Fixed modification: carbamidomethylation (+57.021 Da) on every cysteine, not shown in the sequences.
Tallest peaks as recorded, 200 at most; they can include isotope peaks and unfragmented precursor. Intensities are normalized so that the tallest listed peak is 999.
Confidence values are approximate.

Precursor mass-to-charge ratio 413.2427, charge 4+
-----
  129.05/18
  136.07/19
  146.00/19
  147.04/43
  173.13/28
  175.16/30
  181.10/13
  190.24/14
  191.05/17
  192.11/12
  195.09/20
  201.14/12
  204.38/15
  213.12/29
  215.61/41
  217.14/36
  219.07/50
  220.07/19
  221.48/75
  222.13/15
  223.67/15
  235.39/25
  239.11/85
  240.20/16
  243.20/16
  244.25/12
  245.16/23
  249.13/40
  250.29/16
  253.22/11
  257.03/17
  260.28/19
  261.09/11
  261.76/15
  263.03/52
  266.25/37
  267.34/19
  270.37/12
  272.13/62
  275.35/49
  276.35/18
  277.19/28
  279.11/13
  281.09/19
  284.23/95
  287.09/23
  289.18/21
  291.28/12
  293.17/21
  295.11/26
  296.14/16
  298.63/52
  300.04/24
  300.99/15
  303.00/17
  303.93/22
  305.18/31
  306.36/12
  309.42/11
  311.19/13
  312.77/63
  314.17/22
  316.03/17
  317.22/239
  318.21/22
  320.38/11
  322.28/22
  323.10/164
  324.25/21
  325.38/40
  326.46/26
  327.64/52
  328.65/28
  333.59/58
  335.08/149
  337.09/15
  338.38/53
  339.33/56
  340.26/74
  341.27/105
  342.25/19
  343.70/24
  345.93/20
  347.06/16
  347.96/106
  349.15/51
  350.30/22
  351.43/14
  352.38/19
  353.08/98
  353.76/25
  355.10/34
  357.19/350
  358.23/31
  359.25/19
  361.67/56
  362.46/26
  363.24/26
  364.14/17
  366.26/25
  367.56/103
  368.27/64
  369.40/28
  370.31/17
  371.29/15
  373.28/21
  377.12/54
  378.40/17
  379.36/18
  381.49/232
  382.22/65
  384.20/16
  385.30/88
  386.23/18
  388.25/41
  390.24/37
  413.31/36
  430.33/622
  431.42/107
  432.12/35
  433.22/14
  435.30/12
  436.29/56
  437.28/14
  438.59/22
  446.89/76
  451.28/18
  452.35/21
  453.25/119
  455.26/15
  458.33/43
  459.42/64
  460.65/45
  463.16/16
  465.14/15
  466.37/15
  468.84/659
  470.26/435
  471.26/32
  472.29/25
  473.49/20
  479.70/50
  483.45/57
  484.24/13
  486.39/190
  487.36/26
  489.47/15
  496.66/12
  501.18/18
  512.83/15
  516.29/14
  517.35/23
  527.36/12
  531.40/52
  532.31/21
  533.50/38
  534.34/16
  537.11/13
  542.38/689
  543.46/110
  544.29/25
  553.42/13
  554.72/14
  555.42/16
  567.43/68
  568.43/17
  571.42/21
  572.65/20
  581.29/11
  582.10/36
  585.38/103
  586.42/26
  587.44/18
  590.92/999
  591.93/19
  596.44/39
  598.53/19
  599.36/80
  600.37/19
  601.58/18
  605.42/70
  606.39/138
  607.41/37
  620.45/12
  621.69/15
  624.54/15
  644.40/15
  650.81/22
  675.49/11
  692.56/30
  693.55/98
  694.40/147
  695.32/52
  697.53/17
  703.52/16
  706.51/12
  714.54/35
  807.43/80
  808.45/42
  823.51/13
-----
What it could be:
1. KNNLPFLTHVTLPR (confidence 99%)
Modifications: none | Calculated monoisotopic mass: 1648.9413 Da | Bond coverage: 9 of 13 | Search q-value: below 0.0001 | Neutral mass: 1648.942 Da | Order taken from the database: K1-N3, L7-H9
Peak assignments: 175.16 y1, 272.13 y2, 284.23 b5(2+), 357.19 b3, 358.23 b3 iso1, 385.30 y3, 386.23 y3 iso1, 453.25 b4-NH3, 468.84 y8(2+), 470.26 b4, 471.26 b4 iso1, 486.39 y4, 487.36 y4 iso1, 542.38 y9(2+), 585.38 y5, 586.42 y5 iso1, 590.92 y10(2+)

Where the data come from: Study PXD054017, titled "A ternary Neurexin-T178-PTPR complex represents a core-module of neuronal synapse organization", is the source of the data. The study covers Mus musculus and Rattus norvegicus. Sample conditions: material: brain membrane fraction; treatment: affinity purification with anti-NRX1A; method: Orbitrap Elite, CID top10. Digestion: trypsin. Fragments were measured at unit resolution, so match them within 0.5 m/z.